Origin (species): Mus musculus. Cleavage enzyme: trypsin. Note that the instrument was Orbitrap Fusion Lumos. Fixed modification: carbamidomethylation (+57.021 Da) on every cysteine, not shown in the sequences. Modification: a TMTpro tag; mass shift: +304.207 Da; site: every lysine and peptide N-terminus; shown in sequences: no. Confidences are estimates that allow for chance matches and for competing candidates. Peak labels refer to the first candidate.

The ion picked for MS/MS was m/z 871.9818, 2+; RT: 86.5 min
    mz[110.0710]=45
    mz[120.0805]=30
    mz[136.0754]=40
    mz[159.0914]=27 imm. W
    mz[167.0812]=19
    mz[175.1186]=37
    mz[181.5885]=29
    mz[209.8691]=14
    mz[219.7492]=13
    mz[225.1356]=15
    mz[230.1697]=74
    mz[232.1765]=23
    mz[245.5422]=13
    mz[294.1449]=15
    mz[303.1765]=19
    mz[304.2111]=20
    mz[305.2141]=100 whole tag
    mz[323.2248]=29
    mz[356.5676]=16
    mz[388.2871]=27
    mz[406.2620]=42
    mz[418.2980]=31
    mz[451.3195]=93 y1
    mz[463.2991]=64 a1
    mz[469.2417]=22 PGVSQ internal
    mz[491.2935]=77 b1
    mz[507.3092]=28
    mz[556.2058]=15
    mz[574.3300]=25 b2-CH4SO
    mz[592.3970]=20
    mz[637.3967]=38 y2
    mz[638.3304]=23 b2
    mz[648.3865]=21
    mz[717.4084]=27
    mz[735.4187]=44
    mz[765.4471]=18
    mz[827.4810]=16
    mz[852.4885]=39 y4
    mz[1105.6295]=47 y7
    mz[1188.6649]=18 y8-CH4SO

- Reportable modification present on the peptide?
  Yes, it carries oxidation on M2.

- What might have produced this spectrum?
  WM[Oxidation]PGVSQWK (0.99)

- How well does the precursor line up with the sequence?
  Theory gives m/z 871.9808; the error is then +1.1 ppm.

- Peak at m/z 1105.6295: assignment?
  For m/z 1105.6295, the assignment is y7: the last 7 residues (PGVSQWK), charge 1+.